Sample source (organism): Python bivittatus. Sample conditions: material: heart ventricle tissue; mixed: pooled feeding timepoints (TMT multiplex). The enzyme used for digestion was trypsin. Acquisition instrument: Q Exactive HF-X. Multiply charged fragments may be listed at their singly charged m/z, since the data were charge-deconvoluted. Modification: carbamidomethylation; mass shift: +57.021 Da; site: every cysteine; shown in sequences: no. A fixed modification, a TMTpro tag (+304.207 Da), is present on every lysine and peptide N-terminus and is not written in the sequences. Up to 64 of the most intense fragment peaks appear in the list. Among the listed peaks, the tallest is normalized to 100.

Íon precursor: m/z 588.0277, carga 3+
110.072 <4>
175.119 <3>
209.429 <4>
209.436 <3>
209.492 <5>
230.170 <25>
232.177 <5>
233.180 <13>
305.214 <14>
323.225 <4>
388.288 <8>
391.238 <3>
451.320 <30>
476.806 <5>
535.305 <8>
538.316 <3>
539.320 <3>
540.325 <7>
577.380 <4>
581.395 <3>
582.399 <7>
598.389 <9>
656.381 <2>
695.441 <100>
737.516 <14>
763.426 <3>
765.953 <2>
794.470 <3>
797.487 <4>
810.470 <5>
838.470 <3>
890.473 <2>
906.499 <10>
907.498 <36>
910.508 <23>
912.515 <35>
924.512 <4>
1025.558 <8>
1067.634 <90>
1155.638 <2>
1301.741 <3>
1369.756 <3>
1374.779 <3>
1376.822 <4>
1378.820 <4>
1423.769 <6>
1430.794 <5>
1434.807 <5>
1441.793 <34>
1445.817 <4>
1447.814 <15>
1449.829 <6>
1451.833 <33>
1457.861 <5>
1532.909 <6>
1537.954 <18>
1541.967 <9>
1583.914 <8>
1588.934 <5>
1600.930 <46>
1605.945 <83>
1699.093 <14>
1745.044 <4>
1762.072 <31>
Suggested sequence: KTNDPFK - near certain
PTMs: only the fixed ones
Chemical formula: C62[13C]21H135N13[15N]6O21
Calculated monoisotopic mass: 1761.0607 Da
Mass error: +0.3 ppm
Bonds covered: 6 of 6
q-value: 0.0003
Protein match: non-specific serine/threonine protein kinase (ALPK3, A0A9F2MY22)
Neutral mass: 1761.061 Da
Peaks accounted for:
110.072 <4> (?)
175.119 <3> (?)
209.429 <4> (?)
209.436 <3> (?)
209.492 <5> (?)
230.170 <25> (?)
232.177 <5> (?)
233.180 <13> (?)
305.214 <14> (whole tag)
323.225 <4> (?)
388.288 <8> (?)
391.238 <3> (?)
451.320 <30> (y1)
476.806 <5> (b3 2+)
535.305 <8> (?)
538.316 <3> (?)
539.320 <3> (?)
540.325 <7> (?)
577.380 <4> (?)
581.395 <3> (?)
582.399 <7> (?)
598.389 <9> (y2)
656.381 <2> (b6 2+)
695.441 <100> (y3)
737.516 <14> (b1)
763.426 <3> (?)
765.953 <2> (?)
794.470 <3> (?)
797.487 <4> (?)
810.470 <5> (y4)
838.470 <3> (?)
890.473 <2> (?)
906.499 <10> (y5-H2O)
907.498 <36> (?)
910.508 <23> (?)
912.515 <35> (?)
924.512 <4> (y5)
1025.558 <8> (y6)
1067.634 <90> (b4)
1155.638 <2> (?)
1301.741 <3> (?)
1369.756 <3> (?)
1374.779 <3> (?)
1376.822 <4> (?)
1378.820 <4> (?)
1423.769 <6> (?)
1430.794 <5> (?)
1434.807 <5> (?)
1441.793 <34> (?)
1445.817 <4> (?)
1447.814 <15> (?)
1449.829 <6> (?)
1451.833 <33> (?)
1457.861 <5> (?)
1532.909 <6> (?)
1537.954 <18> (?)
1541.967 <9> (?)
1583.914 <8> (?)
1588.934 <5> (?)
1600.930 <46> (?)
1605.945 <83> (?)
1699.093 <14> (?)
1745.044 <4> (?)
1762.072 <31> (prec)